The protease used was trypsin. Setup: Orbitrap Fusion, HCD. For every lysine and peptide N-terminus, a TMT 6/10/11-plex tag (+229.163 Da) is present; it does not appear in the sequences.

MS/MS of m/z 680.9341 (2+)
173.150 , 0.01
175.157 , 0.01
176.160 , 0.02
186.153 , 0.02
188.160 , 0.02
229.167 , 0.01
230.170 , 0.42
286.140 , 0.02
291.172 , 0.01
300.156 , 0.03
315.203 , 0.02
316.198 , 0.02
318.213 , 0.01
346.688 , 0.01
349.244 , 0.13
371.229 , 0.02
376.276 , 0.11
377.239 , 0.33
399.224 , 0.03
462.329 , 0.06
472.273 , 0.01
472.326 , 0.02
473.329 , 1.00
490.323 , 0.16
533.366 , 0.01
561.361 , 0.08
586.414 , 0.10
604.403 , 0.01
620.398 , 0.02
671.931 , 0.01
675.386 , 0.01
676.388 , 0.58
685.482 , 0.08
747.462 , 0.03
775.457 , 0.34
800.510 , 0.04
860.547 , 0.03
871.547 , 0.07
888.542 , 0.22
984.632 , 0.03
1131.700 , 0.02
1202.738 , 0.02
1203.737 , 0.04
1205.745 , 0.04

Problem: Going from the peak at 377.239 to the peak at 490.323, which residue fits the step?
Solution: The difference is 113.084, which corresponds to leucine or isoleucine (L/I), residue mass 113.084.

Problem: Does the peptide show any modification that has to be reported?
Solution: No modifications to list.

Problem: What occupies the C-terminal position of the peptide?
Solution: Lysine, i.e. K.

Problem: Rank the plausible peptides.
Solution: FIADVIPK (99%)

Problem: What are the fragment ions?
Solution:
mz,ion
230.170,intact tag
286.140,internal-ADV
300.156,internal-IAD
349.244,a1
376.276,y1
377.239,b1
399.224,internal-IADV
462.329,a2
473.329,y2
490.323,b2
533.366,a3
561.361,b3
586.414,y3
671.931,parent-H2O²⁺
676.388,b4
685.482,y4
747.462,a5
775.457,b5
800.510,y5
860.547,a6
871.547,y6
888.542,b6
984.632,y7